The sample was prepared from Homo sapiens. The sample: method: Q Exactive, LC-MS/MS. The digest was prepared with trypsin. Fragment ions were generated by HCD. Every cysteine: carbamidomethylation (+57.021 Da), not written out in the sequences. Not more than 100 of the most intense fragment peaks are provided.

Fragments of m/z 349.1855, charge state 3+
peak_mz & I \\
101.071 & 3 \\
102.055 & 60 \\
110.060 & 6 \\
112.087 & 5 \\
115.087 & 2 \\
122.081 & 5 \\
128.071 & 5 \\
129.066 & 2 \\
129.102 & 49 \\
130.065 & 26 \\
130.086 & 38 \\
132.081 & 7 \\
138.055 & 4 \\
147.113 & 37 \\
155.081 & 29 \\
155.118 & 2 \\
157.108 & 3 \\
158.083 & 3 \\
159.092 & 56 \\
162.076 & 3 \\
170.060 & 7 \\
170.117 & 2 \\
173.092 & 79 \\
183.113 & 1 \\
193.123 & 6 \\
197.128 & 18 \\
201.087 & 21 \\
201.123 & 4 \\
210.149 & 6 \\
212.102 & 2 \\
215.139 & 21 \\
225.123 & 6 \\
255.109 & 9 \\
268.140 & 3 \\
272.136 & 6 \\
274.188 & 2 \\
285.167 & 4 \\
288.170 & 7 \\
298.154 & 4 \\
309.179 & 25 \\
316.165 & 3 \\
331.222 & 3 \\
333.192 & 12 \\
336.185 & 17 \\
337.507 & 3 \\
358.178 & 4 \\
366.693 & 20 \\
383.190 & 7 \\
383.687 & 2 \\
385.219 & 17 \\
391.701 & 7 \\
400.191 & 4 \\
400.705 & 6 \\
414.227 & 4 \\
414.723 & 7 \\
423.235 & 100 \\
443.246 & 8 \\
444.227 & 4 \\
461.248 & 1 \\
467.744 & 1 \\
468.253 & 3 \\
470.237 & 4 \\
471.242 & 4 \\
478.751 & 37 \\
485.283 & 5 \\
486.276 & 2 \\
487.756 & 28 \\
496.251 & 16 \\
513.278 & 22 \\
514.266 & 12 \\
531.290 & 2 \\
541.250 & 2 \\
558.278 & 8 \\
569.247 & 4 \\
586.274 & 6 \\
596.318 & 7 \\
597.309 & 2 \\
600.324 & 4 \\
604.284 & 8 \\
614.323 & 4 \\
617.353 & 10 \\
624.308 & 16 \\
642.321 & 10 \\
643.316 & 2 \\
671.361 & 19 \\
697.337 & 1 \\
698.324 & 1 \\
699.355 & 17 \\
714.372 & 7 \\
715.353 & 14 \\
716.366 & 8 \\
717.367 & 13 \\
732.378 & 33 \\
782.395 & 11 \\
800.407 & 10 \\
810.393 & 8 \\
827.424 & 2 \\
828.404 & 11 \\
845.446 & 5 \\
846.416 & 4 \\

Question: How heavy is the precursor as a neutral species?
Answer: 1044.535 Da [(m/z − 1.00728) × 3].

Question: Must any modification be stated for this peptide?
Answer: Nope.

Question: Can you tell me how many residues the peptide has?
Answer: A total of 8 residues.

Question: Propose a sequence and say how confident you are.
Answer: AELDRQWK
Probability correct: 99%
Alternatives: -

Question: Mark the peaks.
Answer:
  101.071 Imm-Q
  102.055 Imm-E
  112.087 Imm-R-NH3
  129.102 y1-H2O
  130.086 y1-NH3
  147.113 y1
  159.092 Imm-W
  173.092 a2
  201.087 b2
  272.136 int DR
  285.167 int RQ
  309.179 y4²⁺
  316.165 y2-NH3
  333.192 y2
  358.178 y5-NH3²⁺
  366.693 y5²⁺
  385.219 int LDR
  400.191 int DRQ
  414.227 y6-H2O²⁺
  414.723 y6-NH3²⁺
  423.235 y6²⁺
  444.227 y3-NH3
  461.248 y3
  471.242 int RQW
  478.751 y7-H2O²⁺
  487.756 y7²⁺
  513.278 int LDRQ
  586.274 int DRQW
  600.324 y4-NH3
  617.353 y4
  714.372 y5-H2O
  715.353 y5-NH3
  732.378 y5

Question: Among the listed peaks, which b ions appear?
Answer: b2.

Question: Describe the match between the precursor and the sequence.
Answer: The theoretical value, m/z 349.1857, yields a relative error of -0.5 ppm.